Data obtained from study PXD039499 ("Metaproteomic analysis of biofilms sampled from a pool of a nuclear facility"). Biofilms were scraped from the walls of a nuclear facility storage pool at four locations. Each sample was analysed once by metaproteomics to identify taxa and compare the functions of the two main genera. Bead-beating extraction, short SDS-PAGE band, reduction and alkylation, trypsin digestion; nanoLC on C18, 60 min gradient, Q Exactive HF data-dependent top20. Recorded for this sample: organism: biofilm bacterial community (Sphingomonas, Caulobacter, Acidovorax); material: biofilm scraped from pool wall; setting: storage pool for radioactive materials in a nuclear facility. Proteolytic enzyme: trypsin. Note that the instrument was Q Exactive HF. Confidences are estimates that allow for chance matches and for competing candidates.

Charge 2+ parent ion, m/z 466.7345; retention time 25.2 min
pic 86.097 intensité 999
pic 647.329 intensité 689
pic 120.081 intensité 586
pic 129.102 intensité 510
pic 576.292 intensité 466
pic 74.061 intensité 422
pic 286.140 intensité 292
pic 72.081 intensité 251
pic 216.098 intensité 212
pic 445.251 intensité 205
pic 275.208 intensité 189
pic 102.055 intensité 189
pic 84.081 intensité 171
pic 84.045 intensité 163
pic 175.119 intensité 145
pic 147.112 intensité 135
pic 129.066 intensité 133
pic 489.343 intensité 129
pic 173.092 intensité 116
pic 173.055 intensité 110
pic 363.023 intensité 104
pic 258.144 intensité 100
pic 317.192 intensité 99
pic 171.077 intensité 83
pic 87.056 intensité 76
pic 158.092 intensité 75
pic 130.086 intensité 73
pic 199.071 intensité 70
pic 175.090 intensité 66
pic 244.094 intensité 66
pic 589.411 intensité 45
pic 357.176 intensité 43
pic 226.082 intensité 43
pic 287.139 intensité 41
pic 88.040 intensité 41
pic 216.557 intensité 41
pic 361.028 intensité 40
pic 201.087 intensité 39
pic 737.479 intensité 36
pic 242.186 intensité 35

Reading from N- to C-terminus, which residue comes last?
R = arginine.

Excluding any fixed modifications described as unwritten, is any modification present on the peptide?
No modifications to list.

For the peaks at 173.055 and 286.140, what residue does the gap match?
gap=113.085; residue=leucine or isoleucine (L/I); residue mass=113.084

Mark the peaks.
84.045 [imm. Q-NH3]; 86.097 [imm. L/I]; 88.040 [a1]; 158.092 [y1-NH3]; 173.055 [b2]; 175.119 [y1]; 258.144 [a3]; 286.140 [b3]; 317.192 [y3]; 357.176 [b4]; 445.251 [y4]; 576.292 [y5]; 647.329 [y6]

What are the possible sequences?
{"DGLAMQAAR": 0.99}